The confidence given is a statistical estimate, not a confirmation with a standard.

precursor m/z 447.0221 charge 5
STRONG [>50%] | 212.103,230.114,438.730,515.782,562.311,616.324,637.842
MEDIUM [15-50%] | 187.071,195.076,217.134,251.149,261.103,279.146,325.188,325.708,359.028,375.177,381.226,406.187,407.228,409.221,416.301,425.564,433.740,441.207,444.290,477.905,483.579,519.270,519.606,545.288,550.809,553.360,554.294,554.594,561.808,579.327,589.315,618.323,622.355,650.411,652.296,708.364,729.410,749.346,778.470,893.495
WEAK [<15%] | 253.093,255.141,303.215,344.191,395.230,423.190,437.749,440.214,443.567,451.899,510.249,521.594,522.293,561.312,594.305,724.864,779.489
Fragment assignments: 303.215 = y2 | 416.301 = y3 | 553.360 = y4 | 650.411 = y5 | 325.708 = y5^2+ | 778.470 = y6 | 893.495 = y7 | 515.782 = y8^2+ | 344.191 = y8^3+ | 589.315 = y9^2+ | 637.842 = y10^2+ | 425.564 = y10^3+ | 724.864 = y11^2+ | 483.579 = y11^3+ | 521.594 = y12^3+ | 230.114 = b2 | 441.207 = b4 | 554.294 = b5 | 381.226 = y6-NH3^2+ | 212.103 = b2-H2O | 652.296 = b6-NH3 | 251.149 = int HL | 253.093 = int HD | 325.188 = int PNL | 440.214 = int PNLD
Sequence: TQPNLDNC(pam)PFHDQPHLKR
How sure: fairly high, 90%
Intensity explained: 45%
Bonds covered: 14 of 17
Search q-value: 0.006
From protein: Cystatin-C (CST3, P01034)
Protein's organism: Homo sapiens
Neutral mass: 2230.074 Da

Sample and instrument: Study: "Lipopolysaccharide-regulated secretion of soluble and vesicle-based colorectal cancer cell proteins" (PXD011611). Sampled organism(s): Homo sapiens. Peptides were produced with trypsin as the protease. Fragmentation was carried out by HCD, with Q Exactive as the instrument.